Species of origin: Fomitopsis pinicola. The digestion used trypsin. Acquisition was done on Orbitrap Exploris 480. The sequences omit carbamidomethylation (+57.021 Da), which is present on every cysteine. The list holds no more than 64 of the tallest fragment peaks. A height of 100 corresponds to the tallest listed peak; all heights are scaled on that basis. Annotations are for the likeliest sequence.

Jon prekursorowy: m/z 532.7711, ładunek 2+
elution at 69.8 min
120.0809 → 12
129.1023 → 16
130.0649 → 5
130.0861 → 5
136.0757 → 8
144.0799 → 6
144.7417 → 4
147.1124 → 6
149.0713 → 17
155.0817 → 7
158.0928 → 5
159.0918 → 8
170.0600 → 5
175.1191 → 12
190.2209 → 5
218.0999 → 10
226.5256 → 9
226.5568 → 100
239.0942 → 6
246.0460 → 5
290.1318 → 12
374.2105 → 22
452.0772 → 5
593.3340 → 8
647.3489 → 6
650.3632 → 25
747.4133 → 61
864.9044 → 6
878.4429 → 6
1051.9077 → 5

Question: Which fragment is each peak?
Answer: 175.1191 = y1; 593.3340 = y5; 650.3632 = y6; 747.4133 = y7; 374.2105 = y7++; 878.4429 = y8; 158.0928 = y1-NH3; 290.1318 = a2; 155.0817 = int. PG; 120.0809 = immonium F; 159.0918 = immonium W

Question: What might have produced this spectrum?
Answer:
1. WMPGASFLR (secure, 99%)

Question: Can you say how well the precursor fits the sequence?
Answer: Taking 532.7709 as the calculated m/z, the error equals +0.3 ppm.

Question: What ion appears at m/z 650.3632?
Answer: The signal at m/z 650.3632 is annotated y6: the last 6 residues (GASFLR), charge 1+.

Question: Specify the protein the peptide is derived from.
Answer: Cytochrome P450 (FOMPIDRAFT_1134729, S8F5U1, Fomitopsis schrenkii), residues 247 to 255.

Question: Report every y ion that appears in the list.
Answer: y1, y5, y6, y7 and y8.